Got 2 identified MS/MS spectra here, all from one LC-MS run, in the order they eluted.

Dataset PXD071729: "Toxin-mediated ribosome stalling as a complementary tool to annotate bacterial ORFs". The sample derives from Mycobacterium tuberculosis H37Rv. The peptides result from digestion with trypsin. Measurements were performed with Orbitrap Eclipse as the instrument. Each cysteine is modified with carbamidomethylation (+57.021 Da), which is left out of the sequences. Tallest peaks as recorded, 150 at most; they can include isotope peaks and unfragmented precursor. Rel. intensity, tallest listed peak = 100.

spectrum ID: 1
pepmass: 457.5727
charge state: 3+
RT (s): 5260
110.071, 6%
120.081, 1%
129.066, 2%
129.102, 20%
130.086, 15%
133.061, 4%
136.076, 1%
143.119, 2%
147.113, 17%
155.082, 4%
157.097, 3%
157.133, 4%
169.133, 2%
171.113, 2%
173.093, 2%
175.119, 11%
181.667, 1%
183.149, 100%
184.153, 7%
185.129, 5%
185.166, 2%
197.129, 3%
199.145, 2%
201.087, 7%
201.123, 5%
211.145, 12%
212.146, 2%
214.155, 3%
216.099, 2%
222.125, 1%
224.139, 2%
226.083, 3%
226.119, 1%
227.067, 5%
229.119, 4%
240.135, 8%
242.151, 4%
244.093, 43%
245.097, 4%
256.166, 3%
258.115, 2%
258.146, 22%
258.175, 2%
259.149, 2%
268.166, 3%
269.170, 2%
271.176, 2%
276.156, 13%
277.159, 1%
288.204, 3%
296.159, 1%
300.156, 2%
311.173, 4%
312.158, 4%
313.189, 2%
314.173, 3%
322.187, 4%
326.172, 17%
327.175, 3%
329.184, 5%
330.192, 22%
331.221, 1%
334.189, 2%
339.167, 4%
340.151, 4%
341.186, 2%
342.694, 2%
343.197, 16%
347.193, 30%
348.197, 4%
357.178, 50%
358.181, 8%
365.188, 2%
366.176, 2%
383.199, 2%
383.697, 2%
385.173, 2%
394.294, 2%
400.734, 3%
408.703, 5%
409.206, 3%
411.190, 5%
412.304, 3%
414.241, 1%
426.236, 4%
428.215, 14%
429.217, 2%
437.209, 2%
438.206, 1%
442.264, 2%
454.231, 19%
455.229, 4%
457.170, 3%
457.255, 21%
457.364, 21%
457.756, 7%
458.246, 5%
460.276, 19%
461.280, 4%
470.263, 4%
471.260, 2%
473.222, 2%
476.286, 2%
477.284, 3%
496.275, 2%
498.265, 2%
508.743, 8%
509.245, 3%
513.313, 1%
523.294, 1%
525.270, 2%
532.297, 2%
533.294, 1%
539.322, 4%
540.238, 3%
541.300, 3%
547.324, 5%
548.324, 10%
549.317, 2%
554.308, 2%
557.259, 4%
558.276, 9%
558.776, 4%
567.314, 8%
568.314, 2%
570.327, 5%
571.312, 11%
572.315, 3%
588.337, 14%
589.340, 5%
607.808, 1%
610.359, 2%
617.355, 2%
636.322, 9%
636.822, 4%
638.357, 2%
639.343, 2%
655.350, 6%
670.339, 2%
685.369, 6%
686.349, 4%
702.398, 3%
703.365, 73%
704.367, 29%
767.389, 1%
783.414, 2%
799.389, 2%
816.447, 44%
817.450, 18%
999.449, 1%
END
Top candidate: VGVVAESGPDERR - 0.90
Peak identities: 175.119 is y1, 331.221 is y2, 365.188 is y6^2+, 408.703 is y7^2+, 473.222 is y8^2+, 508.743 is y9^2+, 558.276 is y10^2+, 607.808 is y11^2+, 636.322 is y12^2+, 157.097 is b2, 256.166 is b3, 999.449 is y9-NH3, 129.102 is a2, 409.206 is y7^2+ isotope, 509.245 is y9^2+ isotope, 558.776 is y10^2+ isotope, 636.822 is y12^2+ isotope

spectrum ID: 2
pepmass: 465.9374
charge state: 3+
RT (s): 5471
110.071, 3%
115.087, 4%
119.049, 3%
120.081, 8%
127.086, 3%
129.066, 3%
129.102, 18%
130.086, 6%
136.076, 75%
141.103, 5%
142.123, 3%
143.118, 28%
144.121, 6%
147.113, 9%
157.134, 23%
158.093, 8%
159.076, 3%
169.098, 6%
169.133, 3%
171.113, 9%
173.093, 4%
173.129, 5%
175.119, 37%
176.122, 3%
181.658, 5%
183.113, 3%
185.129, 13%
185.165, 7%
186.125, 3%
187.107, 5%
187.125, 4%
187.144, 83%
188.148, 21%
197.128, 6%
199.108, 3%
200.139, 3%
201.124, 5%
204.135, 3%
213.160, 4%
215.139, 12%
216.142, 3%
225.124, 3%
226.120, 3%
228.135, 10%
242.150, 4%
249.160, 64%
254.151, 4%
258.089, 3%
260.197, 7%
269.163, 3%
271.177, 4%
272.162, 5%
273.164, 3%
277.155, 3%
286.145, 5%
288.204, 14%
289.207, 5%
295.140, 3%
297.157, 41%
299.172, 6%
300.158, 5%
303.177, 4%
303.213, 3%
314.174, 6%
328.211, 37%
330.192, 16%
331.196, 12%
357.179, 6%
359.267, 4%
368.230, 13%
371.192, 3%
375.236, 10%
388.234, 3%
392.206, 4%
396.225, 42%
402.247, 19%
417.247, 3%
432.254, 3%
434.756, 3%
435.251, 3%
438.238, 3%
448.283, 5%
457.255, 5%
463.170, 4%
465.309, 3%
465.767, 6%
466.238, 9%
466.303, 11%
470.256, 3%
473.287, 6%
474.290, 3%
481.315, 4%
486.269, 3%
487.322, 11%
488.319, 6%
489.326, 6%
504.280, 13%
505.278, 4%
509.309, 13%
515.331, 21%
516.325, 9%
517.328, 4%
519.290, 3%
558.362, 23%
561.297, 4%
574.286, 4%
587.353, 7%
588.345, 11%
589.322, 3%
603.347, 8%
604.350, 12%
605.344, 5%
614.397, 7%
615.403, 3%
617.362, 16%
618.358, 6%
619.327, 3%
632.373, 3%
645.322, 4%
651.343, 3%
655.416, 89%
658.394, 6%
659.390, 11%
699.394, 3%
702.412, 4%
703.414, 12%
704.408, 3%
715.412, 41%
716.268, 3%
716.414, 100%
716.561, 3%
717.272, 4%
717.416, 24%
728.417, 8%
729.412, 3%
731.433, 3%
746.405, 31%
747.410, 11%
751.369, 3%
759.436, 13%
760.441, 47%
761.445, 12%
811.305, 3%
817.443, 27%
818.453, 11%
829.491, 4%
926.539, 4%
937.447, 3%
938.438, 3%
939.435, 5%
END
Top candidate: IADVAPTNVIVQR - 0.90
Peak identities: 175.119 is y1, 303.177 is y2, 402.247 is y3, 515.331 is y4, 614.397 is y5, 829.491 is y7, 926.539 is y8, 185.129 is b2, 300.158 is b3, 158.093 is y1-NH3, 157.134 is a2, 272.162 is a3, 176.122 is y1 isotope, 615.403 is y5 isotope
Apparently also in the isolation window: TLGAAVELR (2+, m/z 465.27): 215.139 is b2, 288.204 is y2, 417.247 is y3, 587.353 is y5, 658.394 is y6, 715.412 is y7